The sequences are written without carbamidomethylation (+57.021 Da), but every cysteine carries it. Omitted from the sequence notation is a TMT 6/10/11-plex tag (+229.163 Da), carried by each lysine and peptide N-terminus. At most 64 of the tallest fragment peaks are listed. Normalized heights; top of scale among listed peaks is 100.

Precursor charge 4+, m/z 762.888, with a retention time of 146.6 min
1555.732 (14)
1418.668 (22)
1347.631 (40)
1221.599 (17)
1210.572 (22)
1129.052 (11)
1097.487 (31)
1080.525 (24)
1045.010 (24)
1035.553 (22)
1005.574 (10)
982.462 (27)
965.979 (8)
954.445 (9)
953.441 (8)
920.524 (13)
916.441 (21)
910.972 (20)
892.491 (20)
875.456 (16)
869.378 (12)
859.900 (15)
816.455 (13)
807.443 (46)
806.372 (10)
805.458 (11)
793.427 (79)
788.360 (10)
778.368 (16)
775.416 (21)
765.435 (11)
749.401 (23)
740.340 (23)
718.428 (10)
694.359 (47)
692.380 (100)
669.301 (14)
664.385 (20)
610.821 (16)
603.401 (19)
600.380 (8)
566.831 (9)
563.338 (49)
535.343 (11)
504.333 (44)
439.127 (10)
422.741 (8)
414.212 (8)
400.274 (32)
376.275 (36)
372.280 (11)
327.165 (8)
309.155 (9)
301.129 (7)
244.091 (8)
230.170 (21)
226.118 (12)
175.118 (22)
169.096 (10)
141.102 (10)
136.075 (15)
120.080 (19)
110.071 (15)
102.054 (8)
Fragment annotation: 102.054: immonium E; 120.080: immonium F; 136.075: immonium Y; 230.170: intact tag; 376.275: y1; 439.127: CYD internal; 504.333: y2; 603.401: y3; 694.359: b4; 718.428: y4; 805.458: y5; 807.443: b5; 892.491: y6; 920.524: b6; 1005.574: y7; 1035.553: b7
Plausible peptides:
- FTSELLDQGASQCYDVLSSDVQK | near certain
Modified residues: only the fixed ones; Explained intensity: 27%; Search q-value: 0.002; Taxon: Felis catus; Observed mass: 3047.523 Da
Likely also present: GIYETPAGTVLYHAHLDIEAFTMDR, 4+, precursor 763.14. Ions: 175.118: y1; 400.274: b2; 563.338: b3; 669.301: y5; 692.380: b4; 740.340: y6; 793.427: b5; 869.378: y7; 982.462: y8; 1097.487: y9; 1210.572: y10; 1347.631: y11; 1418.668: y12; 1555.732: y13

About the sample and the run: Taxon: Felis catus. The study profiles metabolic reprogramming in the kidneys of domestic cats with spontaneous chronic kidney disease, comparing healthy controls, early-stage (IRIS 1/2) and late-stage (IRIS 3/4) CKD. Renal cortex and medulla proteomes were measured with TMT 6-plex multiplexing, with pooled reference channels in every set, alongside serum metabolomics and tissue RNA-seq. Sample details: material: kidney cortex. Proteins were digested with trypsin. Measured on Orbitrap Fusion Lumos.